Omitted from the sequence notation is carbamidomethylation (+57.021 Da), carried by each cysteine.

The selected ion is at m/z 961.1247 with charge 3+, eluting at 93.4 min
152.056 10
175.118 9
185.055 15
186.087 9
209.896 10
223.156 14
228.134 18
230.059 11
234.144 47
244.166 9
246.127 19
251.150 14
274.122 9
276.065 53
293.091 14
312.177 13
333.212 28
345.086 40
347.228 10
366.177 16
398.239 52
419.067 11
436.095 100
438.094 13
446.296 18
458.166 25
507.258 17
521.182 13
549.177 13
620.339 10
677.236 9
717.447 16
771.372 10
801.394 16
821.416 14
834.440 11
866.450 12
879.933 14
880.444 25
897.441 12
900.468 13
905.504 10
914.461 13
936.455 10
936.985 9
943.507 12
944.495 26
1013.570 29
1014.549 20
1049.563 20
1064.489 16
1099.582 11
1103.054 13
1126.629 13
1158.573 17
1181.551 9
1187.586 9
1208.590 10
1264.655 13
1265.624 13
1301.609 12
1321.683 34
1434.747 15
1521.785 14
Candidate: CDCLQGFQLTHSLGGGTGSGMGTLIVSK - 0.50; alternatively CDCLQGFQLTHSLGGGTGSGMGTLLVSK - 0.50
Observed mass: 2880.352 Da
Peak labels for the first candidate: y2 (234.144) | y3 (333.212) | y4 (446.296) | y7 (717.447) | y9 (905.504) | y11 (1049.563) | y14 (1264.655) | y15 (1321.683) | y16 (1434.747) | y17 (1521.785) | y19++ (880.444) | y20++ (936.985) | y23++ (1103.054) | b2 (276.065) | b3 (436.095) | b4 (549.177) | b5 (677.236) | y18-NH3++ (821.416) | y24-NH3++ (1158.573) | a4 (521.182) | internal QG (186.087) | internal LGG (228.134) | internal CL-CO (246.127) | internal CL (274.122)

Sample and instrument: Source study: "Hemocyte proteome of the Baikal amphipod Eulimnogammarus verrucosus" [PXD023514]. Sample details: organism: Eulimnogammarus verrucosus; material: hemocytes. The peptides result from digestion with trypsin. For these measurements the instrument was Q Exactive.